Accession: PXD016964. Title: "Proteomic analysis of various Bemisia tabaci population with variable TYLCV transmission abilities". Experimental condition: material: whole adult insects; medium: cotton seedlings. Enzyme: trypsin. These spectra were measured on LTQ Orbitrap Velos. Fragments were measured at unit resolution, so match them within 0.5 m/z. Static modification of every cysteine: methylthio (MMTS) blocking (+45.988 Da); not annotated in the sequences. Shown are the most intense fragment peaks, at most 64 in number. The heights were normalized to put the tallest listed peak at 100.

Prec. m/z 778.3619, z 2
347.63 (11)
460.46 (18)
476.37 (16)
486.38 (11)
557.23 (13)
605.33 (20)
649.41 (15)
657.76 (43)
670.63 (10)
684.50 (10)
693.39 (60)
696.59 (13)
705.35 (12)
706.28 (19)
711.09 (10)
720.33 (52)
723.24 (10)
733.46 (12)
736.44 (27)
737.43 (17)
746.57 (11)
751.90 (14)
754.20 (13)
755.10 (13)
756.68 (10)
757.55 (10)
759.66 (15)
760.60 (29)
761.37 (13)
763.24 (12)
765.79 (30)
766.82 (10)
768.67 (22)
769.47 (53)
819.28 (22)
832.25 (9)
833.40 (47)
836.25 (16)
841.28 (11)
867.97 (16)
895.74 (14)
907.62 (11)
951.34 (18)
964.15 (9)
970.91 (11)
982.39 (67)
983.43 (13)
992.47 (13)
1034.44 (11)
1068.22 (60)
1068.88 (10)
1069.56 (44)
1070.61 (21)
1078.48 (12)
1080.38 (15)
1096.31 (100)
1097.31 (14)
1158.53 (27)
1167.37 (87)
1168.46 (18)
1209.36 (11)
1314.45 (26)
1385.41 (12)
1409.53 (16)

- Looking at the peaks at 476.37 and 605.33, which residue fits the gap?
  The difference is 128.96, which corresponds to glutamate (E), residue mass 129.04.

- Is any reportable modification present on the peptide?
  No, nothing to report.

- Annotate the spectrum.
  [(476.37, "y4"), (605.33, "y5"), (720.33, "y6"), (833.40, "y7"), (982.39, "y8"), (1096.31, "y9"), (1167.37, "y10"), (1314.45, "y11"), (657.76, "y11++"), (693.39, "y12++"), (723.24, "b7"), (836.25, "b8"), (951.34, "b9"), (1080.38, "b10"), (1209.36, "b11"), (1409.53, "b13"), (557.23, "b6-NH3"), (706.28, "b7-NH3"), (819.28, "b8-NH3"), (769.47, "precursor-H2O++"), (983.43, "y8 isotope"), (1097.31, "y9 isotope"), (1168.46, "y10 isotope")]

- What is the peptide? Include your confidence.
  GIAFANCIDEETVK
Assignment confidence: 0.99
Other candidates: n/a

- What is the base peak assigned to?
  It is y9 at m/z 1096.31: the last 9 residues (NCIDEETVK), charge 1+.

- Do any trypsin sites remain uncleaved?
  There are none.

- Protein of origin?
  RRM domain-containing protein (BEMITA_LOCUS11264, A0A9P0F7E3), residues 325 to 338; it is shared, with other genes numbering 1.

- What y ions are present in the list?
  y4, y5, y6, y7, y8, y9, y10, y11 and y12.